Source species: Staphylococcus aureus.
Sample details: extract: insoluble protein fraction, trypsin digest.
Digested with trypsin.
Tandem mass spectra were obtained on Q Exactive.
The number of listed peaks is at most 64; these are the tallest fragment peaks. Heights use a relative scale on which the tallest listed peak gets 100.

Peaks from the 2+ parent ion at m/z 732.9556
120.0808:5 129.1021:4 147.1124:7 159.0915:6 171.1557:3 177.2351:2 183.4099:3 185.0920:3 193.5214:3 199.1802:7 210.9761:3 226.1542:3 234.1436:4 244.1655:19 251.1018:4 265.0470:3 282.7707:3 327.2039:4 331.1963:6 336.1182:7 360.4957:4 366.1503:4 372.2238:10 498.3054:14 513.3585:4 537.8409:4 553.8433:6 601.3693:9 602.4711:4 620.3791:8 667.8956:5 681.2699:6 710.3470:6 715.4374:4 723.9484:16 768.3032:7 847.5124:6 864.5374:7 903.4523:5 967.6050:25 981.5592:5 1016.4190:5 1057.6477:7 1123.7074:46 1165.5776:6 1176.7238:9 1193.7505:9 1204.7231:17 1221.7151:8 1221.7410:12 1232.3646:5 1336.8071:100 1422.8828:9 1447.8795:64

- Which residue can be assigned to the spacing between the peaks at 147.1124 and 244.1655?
  For a gap of 97.0531, the match is proline (P), with residue mass 97.0528.

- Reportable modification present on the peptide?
  None to report.

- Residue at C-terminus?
  K, lysine.

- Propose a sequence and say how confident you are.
  LIDRPIRPLFPK (0.99)

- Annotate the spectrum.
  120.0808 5 immonium F
129.1021 4 y1-H2O
147.1124 7 y1
159.0915 6 none
171.1557 3 none
177.2351 2 none
183.4099 3 none
185.0920 3 none
193.5214 3 none
199.1802 7 a2
210.9761 3 none
226.1542 3 y2-H2O
234.1436 4 none
244.1655 19 y2
251.1018 4 none
265.0470 3 none
282.7707 3 none
327.2039 4 none
331.1963 6 none
336.1182 7 none
360.4957 4 none
366.1503 4 none
372.2238 10 none
498.3054 14 b4
513.3585 4 none
537.8409 4 b9++
553.8433 6 y9-NH3++
601.3693 9 y5
602.4711 4 none
620.3791 8 none
667.8956 5 y11-NH3++
681.2699 6 none
710.3470 6 none
715.4374 4 none
723.9484 16 parent-H2O++
768.3032 7 none
847.5124 6 b7-NH3
864.5374 7 b7
903.4523 5 none
967.6050 25 y8
981.5592 5 none
1016.4190 5 none
1057.6477 7 b9-NH3
1123.7074 46 y9
1165.5776 6 none
1176.7238 9 none
1193.7505 9 a10
1204.7231 17 b10-NH3
1221.7151 8 y10-NH3
1221.7410 12 b10
1232.3646 5 none
1336.8071 100 none
1422.8828 9 none
1447.8795 64 none

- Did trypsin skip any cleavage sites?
  There are none.

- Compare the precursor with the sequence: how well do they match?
  Error -0.7 ppm vs. calculated m/z 732.9561.

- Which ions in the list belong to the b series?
  b4, b7, b9 and b10.